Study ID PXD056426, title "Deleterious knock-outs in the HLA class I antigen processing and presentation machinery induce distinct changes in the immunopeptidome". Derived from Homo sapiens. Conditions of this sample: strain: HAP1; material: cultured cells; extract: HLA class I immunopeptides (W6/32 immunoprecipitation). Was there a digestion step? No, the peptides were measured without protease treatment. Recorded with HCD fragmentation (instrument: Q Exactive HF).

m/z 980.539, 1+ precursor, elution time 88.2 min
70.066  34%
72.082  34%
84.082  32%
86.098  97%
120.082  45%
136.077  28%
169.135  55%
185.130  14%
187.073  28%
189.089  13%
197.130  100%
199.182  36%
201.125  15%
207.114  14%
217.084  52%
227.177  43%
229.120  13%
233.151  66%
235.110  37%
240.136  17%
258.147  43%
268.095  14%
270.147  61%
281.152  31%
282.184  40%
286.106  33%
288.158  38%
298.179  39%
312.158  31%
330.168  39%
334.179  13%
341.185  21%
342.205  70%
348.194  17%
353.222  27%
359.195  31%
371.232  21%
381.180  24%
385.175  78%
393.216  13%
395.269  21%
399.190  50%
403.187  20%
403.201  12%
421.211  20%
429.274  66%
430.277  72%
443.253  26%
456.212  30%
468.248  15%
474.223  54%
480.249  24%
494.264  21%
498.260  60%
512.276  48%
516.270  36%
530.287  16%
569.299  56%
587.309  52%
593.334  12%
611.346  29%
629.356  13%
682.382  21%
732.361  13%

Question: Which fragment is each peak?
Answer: y2+ +YV at 281.152, b2+ +IL at 227.177, b3+ +D at 342.205, b4+ +T at 443.253, b5+ +S at 530.287, b6+ +V at 629.356, y3-H2O+ at 334.179, b5-H2O+ at 512.276, b6-H2O+ at 611.346, b7-H2O+ at 682.382, a2+ at 199.182, SVA-H2O internal at 240.136, SVA internal at 258.147, TSV-H2O internal at 270.147, TSV internal at 288.158, LDT-H2O internal at 312.158, LDT internal at 330.168, TSVA internal at 359.195, DTSV internal at 403.187, SVAY internal at 421.211, V immonium at 72.082, L/I immonium at 86.098, Y immonium at 136.077

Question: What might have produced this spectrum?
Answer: ILDTSVAYV
Confidence: 99%

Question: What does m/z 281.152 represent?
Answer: m/z 281.152, ion y2+, the last 2 residues (YV), charge 1+.

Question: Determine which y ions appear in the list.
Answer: y2.